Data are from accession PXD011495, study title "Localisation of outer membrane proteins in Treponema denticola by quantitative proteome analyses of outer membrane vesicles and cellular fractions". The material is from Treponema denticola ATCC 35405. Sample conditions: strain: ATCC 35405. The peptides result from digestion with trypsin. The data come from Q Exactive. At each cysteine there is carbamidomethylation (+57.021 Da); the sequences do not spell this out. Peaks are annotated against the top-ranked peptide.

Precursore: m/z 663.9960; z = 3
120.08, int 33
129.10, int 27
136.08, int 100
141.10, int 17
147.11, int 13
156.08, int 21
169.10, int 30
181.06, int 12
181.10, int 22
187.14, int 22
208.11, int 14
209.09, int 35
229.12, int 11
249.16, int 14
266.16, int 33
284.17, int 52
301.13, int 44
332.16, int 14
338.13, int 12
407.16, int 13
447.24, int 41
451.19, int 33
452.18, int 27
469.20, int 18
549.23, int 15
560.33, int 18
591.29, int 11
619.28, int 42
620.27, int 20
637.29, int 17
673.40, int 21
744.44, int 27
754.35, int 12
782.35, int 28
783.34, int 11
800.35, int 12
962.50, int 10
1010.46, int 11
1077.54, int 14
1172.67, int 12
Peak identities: {"y1": 147.11, "y2": 284.17, "y3": 447.24, "y5": 673.40, "y6": 744.44, "y9": 1077.54, "b4": 469.20, "b6": 637.29, "b7": 800.35, "y1-H2O": 129.10, "y2-H2O": 266.16, "b2-H2O": 208.11, "b2-NH3": 209.09, "b3-NH3": 338.13, "b4-H2O": 451.19, "b4-NH3": 452.18, "b5-NH3": 549.23, "b6-H2O": 619.28, "b7-H2O": 782.35, "b9-H2O": 1010.46, "internal-PA-CO": 141.10, "internal-PA": 169.10, "internal-LD": 229.12, "internal-YH": 301.13, "internal-PAY": 332.16, "Y immonium": 136.08}
Sequence: QPENPAYLDSMALIYHK
Probability correct: 99%
Also possible: nothing close
Calculated mass: 1988.9666 Da
Error: -0.2 ppm
Cleavages seen: 9 of 16
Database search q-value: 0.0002
Measured neutral mass: 1988.966 Da
Order taken from the database: Q1-N4, P5-A6, D9-M11